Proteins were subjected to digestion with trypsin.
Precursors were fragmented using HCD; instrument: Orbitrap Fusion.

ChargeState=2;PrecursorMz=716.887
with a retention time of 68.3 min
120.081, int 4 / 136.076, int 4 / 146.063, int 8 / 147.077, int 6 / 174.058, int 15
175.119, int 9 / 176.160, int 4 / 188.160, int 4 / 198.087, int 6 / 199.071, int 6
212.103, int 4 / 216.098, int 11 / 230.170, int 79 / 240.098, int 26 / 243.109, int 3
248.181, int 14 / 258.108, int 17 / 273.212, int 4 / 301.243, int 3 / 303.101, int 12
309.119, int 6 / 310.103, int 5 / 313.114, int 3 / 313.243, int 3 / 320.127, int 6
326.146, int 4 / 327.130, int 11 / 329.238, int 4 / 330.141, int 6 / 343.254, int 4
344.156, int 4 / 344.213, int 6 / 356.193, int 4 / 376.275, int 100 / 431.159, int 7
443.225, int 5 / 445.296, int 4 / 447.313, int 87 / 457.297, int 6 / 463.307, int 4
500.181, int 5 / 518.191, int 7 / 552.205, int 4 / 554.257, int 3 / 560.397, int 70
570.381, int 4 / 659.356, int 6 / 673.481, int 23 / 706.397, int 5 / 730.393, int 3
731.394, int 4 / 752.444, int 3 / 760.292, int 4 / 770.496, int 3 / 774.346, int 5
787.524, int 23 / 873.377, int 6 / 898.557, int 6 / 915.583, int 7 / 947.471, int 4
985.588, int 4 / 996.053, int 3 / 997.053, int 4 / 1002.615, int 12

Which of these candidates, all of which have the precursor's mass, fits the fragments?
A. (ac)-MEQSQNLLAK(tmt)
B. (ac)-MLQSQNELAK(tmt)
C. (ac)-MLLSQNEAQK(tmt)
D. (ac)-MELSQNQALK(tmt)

(ac)-MEQSQNLLAK(tmt) (A).

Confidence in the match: very strong, 99%
Fragment assignments: a1 at 146.063 | b1 at 174.058 | QS-H2O internal at 198.087 | QS internal at 216.098 | intact tag at 230.170 | EQ-H2O internal at 240.098 | QN internal at 243.109 | EQ internal at 258.108 | b2 at 303.101 | QSQ-H2O internal at 326.146 | SQN internal at 330.141 | QSQ internal at 344.156 | QNL internal at 356.193 | y1 at 376.275 | b3 at 431.159 | SQNL internal at 443.225 | y2 at 447.313 | b4-H2O at 500.181 | b4 at 518.191 | y3 at 560.397 | y4 at 673.481 | b6 at 760.292 | y5-NH3 at 770.496 | y5 at 787.524 | b7 at 873.377 | y6-NH3 at 898.557 | y6 at 915.583 | y7-NH3 at 985.588 | y7 at 1002.615